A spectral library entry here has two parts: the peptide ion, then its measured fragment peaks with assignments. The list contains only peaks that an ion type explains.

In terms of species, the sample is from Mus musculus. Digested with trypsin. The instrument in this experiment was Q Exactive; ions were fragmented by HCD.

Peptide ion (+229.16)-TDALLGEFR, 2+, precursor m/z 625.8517
102.055 10 E immonium
112.087 12 R-17 immonium
120.081 48 F immonium
157.109 6 y1-18
158.092 29 y1-17
175.119 78 y1
187.072 7 int DA
230.170 51 intact tag
300.156 8 int DAL
303.223 8 a1
305.161 27 y2-17
322.187 100 y2
331.218 14 b1
446.245 62 b2
517.282 46 b3
602.375 10 a4
630.366 59 b4
743.450 17 b5
800.472 18 b6
805.457 37 y7
901.521 9 a7
920.484 7 y8
929.514 20 b7
P(correct): 99%

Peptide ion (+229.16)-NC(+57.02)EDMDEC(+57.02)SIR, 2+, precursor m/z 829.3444
133.043 8 C(cam) immonium
158.092 23 y1-17
175.119 90 y1
230.170 100 intact tag
271.177 10 y2-17
288.203 14 y2
290.080 7 int C(+57.02)E
316.218 11 a1
344.213 47 b1
476.247 9 a2
504.245 23 b2
535.265 44 y4
605.291 9 a3
633.288 29 b3
646.296 10 y5-18
664.308 98 y5
748.311 72 b4
879.354 21 b5
910.376 38 y7
994.379 59 b6
1123.426 8 b7
1124.422 10 b7 M+1
P(correct): 99%

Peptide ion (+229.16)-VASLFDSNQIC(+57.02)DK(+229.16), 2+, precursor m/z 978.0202
120.081 3 F immonium
201.124 2 int SL
230.170 100 intact tag
301.244 23 a1
329.239 32 b1
372.281 4 a2
376.276 49 y1
400.276 20 b2
459.313 4 a3
469.298 8 b3-18
487.308 26 b3
491.303 5 y2
572.398 6 a4
582.382 6 b4-18
600.393 12 b4
651.334 14 y3
719.468 2 a5
747.461 4 b5
764.419 4 y4
862.488 15 b6
1063.564 3 b8
1093.555 5 y7
1191.626 3 b9
P(correct): 99%

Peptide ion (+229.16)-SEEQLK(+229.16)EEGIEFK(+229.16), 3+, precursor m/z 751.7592
230.170 100 intact tag
317.203 10 b1
376.276 34 y1
418.251 7 a2
446.246 16 b2
523.345 28 y2
547.293 6 a3
575.287 13 b3
587.354 12 b6^2
651.869 12 b7^2
652.384 20 y3
703.347 14 b4
716.386 10 b8^2
716.892 11 b8^2 M+1
744.901 9 b9^2
745.402 11 b9^2 M+1
801.447 5 b10^2
816.432 9 b5
822.493 16 y5
865.967 7 b11^2
866.467 9 b11^2 M+1
951.533 8 y6
1080.579 8 y7
P(correct): 99%

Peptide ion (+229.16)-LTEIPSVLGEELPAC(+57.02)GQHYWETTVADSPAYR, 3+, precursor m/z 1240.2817
110.072 27 H immonium
136.076 7 Y immonium
167.082 11 int PS-18
169.097 7 int PA
175.119 17 y1
185.092 7 int PS
187.072 8 int GE
230.170 93 intact tag
301.130 8 int HY
315.260 15 a1
343.254 26 b1
444.302 19 b2
506.273 12 y4
514.209 7 int PAC(+57.02)GQ
545.351 15 a3
573.345 100 b3
593.305 82 y5
658.433 12 a4
686.429 76 b4
779.370 7 y7
852.504 11 b6-18
870.515 12 b6
951.573 7 b7-18
969.583 14 b7
1080.534 9 y10
1082.667 6 b8
1209.576 6 y11
1395.651 10 y12
1558.719 6 y13
P(correct): 99%

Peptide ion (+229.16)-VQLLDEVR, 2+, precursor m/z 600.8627
102.056 17 E immonium
112.088 11 R-17 immonium
158.093 20 y1-17
175.119 82 y1
201.124 8 int LD-28
229.119 11 int LD
230.171 100 intact tag
245.077 12 int DE
257.161 12 y2-17
274.188 87 y2
301.244 25 a1
329.239 31 b1
403.231 39 y3
457.298 51 b2
570.383 28 b3
683.464 14 b4
798.494 43 b5
927.535 17 b6
P(correct): 99%